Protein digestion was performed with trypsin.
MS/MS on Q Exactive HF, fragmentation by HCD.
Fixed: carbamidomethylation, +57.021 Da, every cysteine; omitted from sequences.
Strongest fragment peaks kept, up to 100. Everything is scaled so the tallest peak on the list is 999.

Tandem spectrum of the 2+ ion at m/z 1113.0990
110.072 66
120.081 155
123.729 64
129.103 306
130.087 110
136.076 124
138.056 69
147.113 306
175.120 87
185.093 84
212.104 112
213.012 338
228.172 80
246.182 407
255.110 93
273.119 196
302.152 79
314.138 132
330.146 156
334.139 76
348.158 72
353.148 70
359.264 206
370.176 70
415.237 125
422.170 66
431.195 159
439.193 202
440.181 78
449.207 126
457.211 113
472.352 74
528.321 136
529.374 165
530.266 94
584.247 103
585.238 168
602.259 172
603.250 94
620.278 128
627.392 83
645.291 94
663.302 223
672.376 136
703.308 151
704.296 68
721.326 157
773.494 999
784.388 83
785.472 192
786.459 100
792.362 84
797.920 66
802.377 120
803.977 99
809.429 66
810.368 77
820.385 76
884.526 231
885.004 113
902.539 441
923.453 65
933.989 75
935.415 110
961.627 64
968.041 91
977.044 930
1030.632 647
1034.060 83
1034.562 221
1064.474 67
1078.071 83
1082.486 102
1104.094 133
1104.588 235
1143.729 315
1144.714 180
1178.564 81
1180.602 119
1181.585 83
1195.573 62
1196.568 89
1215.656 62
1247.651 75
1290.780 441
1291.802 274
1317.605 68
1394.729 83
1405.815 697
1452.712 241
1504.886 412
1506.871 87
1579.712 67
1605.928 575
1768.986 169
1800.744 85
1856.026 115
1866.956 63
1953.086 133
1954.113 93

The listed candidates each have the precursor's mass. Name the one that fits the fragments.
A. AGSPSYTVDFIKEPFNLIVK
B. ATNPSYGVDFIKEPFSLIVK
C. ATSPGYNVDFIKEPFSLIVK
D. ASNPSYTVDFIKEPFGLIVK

Answer D: ASNPSYTVDFIKEPFGLIVK. b and y ions with a match: 5 for A, 5 for B, 5 for C and 30 for D.

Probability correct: 99%
Marked peaks: 147.113 y1 +K, 246.182 y2 +V, 359.264 y3 +I, 472.352 y4 +L, 529.374 y5 +G, 773.494 y7 +PF, 902.539 y8 +E, 1030.632 y9 +K, 1143.729 y10 +I, 1290.780 y11 +F, 1405.815 y12 +D, 1504.886 y13 +V, 1605.928 y14 +T, 1768.986 y15 +Y, 885.004 y15^2, 1856.026 y16 +S, 1953.086 y17 +P, 977.044 y17^2, 1034.060 y18^2 +N, 273.119 b3 +ASN, 370.176 b4 +P, 457.211 b5 +S, 620.278 b6 +Y, 721.326 b7 +T, 820.385 b8 +V, 935.415 b9 +D, 1082.486 b10 +F, 1195.573 b11 +I, 1452.712 b13 +KE, 1866.956 b17, 129.103 y1-18, 130.087 y1-17, 228.172 y2-18, 884.526 y8-18, 968.041 y17-18^2, 255.110 b3-18, 353.148 b4-17, 439.193 b5-18, 440.181 b5-17, 602.259 b6-18, 603.250 b6-17, 703.308 b7-18, 704.296 b7-17, 802.377 b8-18, 1064.474 b10-18, 1104.094 parent-18^2, 1104.588 parent-17^2, 185.093 internal PS, 212.104 internal NP, 302.152 internal PFG, 330.146 internal PSY-18, 348.158 internal PSY, 415.237 internal PFGL, 431.195 internal EPFG, 449.207 internal PSYT, 528.321 internal PFGLI, 627.392 internal PFGLIV, 663.302 internal PSYTVD, 120.081 F immonium, 136.076 Y immonium, 1196.568 b11 M+1